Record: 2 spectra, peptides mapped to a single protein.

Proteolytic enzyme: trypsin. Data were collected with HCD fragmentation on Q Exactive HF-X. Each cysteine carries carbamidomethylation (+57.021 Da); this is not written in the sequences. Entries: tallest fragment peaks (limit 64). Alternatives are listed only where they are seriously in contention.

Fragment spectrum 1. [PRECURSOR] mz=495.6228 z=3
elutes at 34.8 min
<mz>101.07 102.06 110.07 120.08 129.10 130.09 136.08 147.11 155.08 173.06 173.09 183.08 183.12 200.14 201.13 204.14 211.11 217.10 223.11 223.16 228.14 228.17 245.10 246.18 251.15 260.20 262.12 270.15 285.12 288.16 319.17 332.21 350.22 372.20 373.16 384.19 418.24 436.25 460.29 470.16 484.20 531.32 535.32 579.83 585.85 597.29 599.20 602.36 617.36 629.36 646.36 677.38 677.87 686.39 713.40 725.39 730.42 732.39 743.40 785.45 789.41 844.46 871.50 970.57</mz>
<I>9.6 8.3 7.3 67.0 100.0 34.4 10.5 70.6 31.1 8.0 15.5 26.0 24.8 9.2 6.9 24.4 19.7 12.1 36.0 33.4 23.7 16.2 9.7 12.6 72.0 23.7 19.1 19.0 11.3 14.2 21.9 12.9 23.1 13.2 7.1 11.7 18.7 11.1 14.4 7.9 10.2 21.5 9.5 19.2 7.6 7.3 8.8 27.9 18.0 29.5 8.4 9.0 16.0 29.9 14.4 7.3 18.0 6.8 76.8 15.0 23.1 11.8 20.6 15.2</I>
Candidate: LNSTVVKPAN[+0.9840]EAIK, 0.98
Fragment ions: 147.11: y1; 260.20: y2; 460.29: y4; 288.16: y5^2; 743.40: y7; 372.20: y7^2; 871.50: y8; 436.25: y8^2; 970.57: y9; 535.32: y10^2; 585.85: y11^2; 629.36: y12^2; 686.39: y13^2; 228.14: b2; 129.10: y1-H2O; 130.09: y1-NH3; 725.39: y7-H2O; 677.38: y13-H2O^2; 677.87: y13-NH3^2; 211.11: b2-NH3; 200.14: a2; 597.29: int PAN[+0.9840]EAI; 102.06: E immonium

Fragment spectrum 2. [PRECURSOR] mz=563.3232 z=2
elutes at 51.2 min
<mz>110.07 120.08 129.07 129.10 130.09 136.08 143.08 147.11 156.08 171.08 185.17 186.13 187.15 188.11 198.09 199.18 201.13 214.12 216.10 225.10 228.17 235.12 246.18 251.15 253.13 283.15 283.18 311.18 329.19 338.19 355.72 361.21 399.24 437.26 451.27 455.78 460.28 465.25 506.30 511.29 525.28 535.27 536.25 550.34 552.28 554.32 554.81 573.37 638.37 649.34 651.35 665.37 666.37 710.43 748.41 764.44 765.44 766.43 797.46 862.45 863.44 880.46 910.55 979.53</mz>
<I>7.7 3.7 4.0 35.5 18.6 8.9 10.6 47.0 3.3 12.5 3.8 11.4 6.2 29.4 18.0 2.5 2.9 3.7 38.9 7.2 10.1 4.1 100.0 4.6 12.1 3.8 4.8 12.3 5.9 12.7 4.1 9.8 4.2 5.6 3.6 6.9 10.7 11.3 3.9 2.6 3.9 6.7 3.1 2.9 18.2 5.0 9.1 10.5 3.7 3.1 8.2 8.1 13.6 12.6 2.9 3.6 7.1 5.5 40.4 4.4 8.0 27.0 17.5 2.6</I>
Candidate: NTISHLVDVK, 0.99
Fragment ions: 147.11: y1; 246.18: y2; 361.21: y3; 460.28: y4; 573.37: y5; 710.43: y6; 355.72: y6^2; 797.46: y7; 399.24: y7^2; 910.55: y8; 455.78: y8^2; 506.30: y9^2; 216.10: b2; 329.19: b3; 666.37: b6; 765.44: b7; 880.46: b8; 979.53: b9; 129.10: y1-H2O; 130.09: y1-NH3; 228.17: y2-H2O; 198.09: b2-H2O; 311.18: b3-H2O; 535.27: b5-H2O; 536.25: b5-NH3; 649.34: b6-NH3; 748.41: b7-NH3; 862.45: b8-H2O; 863.44: b8-NH3; 188.11: a2; 638.37: a6; 554.32: precursor-H2O^2; 554.81: precursor-NH3^2; 201.13: int IS; 225.10: int SH; 251.15: int HL; 338.19: int ISH; 437.26: int SHLV; 451.27: int ISHL; 465.25: int HLVD; 110.07: H immonium

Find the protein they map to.
Large ribosomal subunit protein uL30 (rpmD, A0A2R7ZU34, Carnobacterium divergens).

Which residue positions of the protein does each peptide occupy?
LNSTVVKPANEAIK (31-44), NTISHLVDVK (48-57).

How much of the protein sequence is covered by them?
In residues: 24 of 59, or 41%.